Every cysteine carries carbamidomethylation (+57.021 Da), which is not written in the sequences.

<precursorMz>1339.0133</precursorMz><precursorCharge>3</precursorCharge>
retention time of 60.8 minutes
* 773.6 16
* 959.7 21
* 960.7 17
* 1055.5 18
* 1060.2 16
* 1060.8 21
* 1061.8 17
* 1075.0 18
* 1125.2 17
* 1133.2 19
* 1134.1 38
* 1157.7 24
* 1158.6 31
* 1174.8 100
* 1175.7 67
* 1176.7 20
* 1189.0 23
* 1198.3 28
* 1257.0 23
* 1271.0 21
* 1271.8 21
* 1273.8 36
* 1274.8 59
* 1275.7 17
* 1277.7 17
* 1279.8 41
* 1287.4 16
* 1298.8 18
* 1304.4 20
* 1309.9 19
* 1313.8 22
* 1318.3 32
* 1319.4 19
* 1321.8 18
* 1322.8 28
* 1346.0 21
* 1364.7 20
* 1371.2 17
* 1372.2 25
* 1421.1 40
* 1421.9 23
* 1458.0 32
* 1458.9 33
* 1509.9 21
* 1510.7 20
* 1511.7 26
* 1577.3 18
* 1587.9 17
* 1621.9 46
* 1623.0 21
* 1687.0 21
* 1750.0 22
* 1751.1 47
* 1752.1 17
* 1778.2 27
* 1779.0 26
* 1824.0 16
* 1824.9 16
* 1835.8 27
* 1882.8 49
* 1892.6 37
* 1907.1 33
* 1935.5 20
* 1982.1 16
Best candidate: VIGVGGGGNNAVNRMIENEVQGVEYIAVN[Deamidated]TDAQALNLSK
Estimated confidence: 25%
Other possibilities: VIGVGGGGNNAVNRMIEN[Deamidated]EVQGVEYIAVNTDAQALNLSK [15%]; VIGVGGGGNNAVNRMIENEVQGVEYIAVNTDAQ[Deamidated]ALNLSK [10%]; VIGVGGGGNNAVNRMIENEVQ[Deamidated]GVEYIAVNTDAQALNLSK [10%]
Annotation (first sequence): 773.6 [y7] | 959.7 [y9] | 1055.5 [b21++] | 1133.2 [b23++] | 1157.7 [y11-H2O] | 1175.7 [y11] | 1176.7 [y11 isotope] | 1274.8 [y12] | 1275.7 [y12 isotope] | 1371.2 [b27++] | 1421.1 [b28++] | 1458.9 [y14] | 1509.9 [b16] | 1510.7 [b16 isotope] | 1577.3 [b31-H2O++] | 1621.9 [y15] | 1623.0 [y15 isotope] | 1751.1 [y16] | 1752.1 [y16 isotope] | 1778.2 [b35++] | 1824.0 [y35++] | 1882.8 [b37-H2O++] | 1907.1 [y18]

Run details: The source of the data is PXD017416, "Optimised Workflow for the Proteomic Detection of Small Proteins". Organism of origin: Bacillus subtilis subsp. subtilis str. 168. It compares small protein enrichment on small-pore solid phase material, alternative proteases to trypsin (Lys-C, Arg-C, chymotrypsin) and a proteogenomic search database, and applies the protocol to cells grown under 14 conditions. Sample conditions: strain: 168 trp+; material: cells (intracellular proteins); extract: Lys-C digest; method: LTQ Orbitrap Elite, CID. Cleaved with trypsin. Fragmentation used: CID. Low-resolution MS/MS; allow 0.5 m/z on fragment masses.